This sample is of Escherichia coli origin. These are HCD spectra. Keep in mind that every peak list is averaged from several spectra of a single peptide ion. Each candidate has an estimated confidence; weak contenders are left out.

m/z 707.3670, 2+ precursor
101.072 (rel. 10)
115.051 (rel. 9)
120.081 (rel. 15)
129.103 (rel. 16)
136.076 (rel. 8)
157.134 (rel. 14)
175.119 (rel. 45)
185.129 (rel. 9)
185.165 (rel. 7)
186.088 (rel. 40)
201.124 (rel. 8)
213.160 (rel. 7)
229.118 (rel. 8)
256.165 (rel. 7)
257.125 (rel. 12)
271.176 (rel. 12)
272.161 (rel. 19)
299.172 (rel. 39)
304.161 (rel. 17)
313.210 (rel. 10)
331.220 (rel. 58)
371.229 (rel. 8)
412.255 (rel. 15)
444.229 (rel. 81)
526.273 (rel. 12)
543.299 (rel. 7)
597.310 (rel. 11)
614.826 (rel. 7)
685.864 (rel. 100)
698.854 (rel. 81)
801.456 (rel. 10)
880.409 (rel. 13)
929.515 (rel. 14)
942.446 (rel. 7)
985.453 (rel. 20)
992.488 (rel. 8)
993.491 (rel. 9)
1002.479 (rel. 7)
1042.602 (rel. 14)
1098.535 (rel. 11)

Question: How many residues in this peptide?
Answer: It has 12 residues.

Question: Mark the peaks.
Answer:
175.119,y1
331.220,y2
543.299,y4
444.229,y7++
1002.479,y8
614.826,y10++
115.051,b1
186.088,b2
299.172,b3
412.255,b4
313.210,y2-H2O
526.273,y4-NH3
597.310,y5-NH3
985.453,y8-NH3
1098.535,y9-NH3
271.176,a3
698.854,precursor-NH3++
157.134,int. AL-CO
185.129,int. AL
201.124,int. ID-CO
229.118,int. ID

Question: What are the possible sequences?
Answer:
1) [Carbamyl]-AALIDC[Carbamidomethyl]LAPDRR, very high, 99%

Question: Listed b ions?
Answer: b1, b2, b3 and b4.

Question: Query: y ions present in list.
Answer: y1, y2, y4, y7, y8 and y10.

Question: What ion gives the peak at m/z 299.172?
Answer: At m/z 299.172: b3, corresponding to the first 3 residues (AAL), charge 1+.